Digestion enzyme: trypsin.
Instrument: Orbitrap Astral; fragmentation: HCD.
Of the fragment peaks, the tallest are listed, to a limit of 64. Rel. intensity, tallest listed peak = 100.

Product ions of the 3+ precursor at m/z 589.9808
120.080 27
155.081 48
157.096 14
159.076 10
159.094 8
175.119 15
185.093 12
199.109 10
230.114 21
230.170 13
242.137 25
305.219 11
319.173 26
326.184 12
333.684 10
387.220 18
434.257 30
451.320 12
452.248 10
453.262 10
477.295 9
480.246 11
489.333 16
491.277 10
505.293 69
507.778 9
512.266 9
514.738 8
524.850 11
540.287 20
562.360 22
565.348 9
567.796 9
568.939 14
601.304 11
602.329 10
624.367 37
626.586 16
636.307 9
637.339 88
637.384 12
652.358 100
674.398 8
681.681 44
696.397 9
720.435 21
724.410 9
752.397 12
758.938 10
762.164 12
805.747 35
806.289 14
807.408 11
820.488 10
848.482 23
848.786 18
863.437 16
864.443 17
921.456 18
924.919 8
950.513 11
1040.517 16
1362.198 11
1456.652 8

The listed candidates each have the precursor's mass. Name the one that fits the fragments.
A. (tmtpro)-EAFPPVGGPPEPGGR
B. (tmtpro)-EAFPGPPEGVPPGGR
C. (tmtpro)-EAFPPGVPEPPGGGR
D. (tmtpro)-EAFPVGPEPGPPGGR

The answer is D, (tmtpro)-EAFPVGPEPGPPGGR. The b and y ions that match come to 4 for A, 5 for B, 5 for C and 10 for D.

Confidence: high
Labelled peaks: 175.119 y1, 242.137 y5^2, 540.287 y6, 637.339 y7, 319.173 y7^2, 863.437 y9, 434.257 b1, 505.293 b2, 652.358 b3, 848.482 b5, 477.295 a2, 624.367 a3, 820.488 a5, 155.081 int. GP, 157.096 int. VG, 480.246 int. PVGPE, 120.080 imm(F), 864.443 y9 M+1